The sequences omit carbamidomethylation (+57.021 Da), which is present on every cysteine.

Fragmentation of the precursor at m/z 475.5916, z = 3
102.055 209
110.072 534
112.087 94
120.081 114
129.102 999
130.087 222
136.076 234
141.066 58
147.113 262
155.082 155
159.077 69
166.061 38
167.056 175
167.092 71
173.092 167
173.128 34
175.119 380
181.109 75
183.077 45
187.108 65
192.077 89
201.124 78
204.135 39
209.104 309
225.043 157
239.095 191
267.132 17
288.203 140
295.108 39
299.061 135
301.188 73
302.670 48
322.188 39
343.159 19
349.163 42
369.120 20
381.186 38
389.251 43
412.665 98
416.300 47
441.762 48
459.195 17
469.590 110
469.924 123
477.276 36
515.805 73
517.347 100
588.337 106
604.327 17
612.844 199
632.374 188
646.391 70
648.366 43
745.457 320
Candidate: EAGHRVEETKLR, probability 0.99
Elemental formula: C59H101N21O20
Monoisotopic mass: 1423.7532 Da
Precursor mass error: -0.1 ppm
Matched intensity: 34%
Bonds covered: 8 of 11
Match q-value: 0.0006
Measured neutral mass: 1423.753 Da
Order not fixed by the main ion series: G3-H4, R5-E7
Ion assignments:
  102.055 a1
  110.072 Imm-H
  112.087 Imm-R-NH3
  173.092 a2
  175.119 y1
  183.077 b2-H2O
  267.132 b5-H2O++
  288.203 y2
  381.186 b7-H2O++
  416.300 y3
  469.590 prec-H2O+++
  469.924 prec-NH3+++
  515.805 y8++
  517.347 y4
  604.327 y10-NH3++
  612.844 y10++
  646.391 y5
  648.366 y11++

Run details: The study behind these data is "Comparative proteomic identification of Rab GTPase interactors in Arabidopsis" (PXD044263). Species sampled: Arabidopsis thaliana. The sample: strain: Col-0; material: roots; treatment: naphthyl acetic acid; dose: 5 µM; time: 3 days after treatment (17 days growth); medium: 0.3x Murashige and Skoog, 1% sucrose, liquid; extract: anti-GFP co-immunoprecipitation of crosslinked microsomes. The protease used was trypsin. The mass spectrometer used for acquisition was Q Exactive.